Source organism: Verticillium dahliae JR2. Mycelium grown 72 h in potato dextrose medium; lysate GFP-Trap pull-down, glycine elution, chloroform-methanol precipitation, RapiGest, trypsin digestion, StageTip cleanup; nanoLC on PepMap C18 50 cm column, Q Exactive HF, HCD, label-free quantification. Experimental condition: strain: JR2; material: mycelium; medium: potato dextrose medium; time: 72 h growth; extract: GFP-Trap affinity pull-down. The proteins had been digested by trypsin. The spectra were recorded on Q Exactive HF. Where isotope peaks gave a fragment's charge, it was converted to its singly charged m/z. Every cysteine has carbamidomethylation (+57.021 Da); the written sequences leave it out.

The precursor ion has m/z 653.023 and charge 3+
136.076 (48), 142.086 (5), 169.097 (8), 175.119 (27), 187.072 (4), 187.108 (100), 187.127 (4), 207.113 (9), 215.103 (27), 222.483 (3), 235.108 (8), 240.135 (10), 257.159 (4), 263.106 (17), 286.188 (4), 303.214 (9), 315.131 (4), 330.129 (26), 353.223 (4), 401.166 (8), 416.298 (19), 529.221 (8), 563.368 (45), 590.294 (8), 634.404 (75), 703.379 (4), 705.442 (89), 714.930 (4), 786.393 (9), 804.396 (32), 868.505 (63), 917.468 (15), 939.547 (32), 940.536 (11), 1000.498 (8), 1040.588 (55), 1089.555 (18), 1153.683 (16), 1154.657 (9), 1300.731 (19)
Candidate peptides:
1. DVDAQKFITAYAAFLKR (0.99)
Chemical formula: C91H141N23O25
Calculated monoisotopic mass: 1956.0469 Da
Intensity explained: 90%
Bond coverage: 15 of 16
Organism: Verticillium dahliae
Order taken from the database: D1-V2
Matched peaks: 187.108 -> a_2, 705.442 -> y_6, 634.404 -> y_5, 868.505 -> y_7, 1040.588 -> y_9, 136.076 -> imm(Y), 563.368 -> y_4, 939.547 -> y_8, 804.396 -> b_7, 175.119 -> y_1, 215.103 -> b_2, 330.129 -> b_3, 1300.731 -> y_11, 416.298 -> y_3, 1089.555 -> b_10, 1153.683 -> y_10, 917.468 -> b_8, 207.113 -> internal-AY-CO, 303.214 -> y_2, 235.108 -> internal-AY, 529.221 -> b_5, 401.166 -> b_4, 1000.498 -> b_9-H2O, 187.072 -> internal-DA, 315.131 -> internal-DAQ, 353.223 -> y_6^2+, 286.188 -> y_2-NH3, 714.930 -> y_12^2+, 257.159 -> internal-QK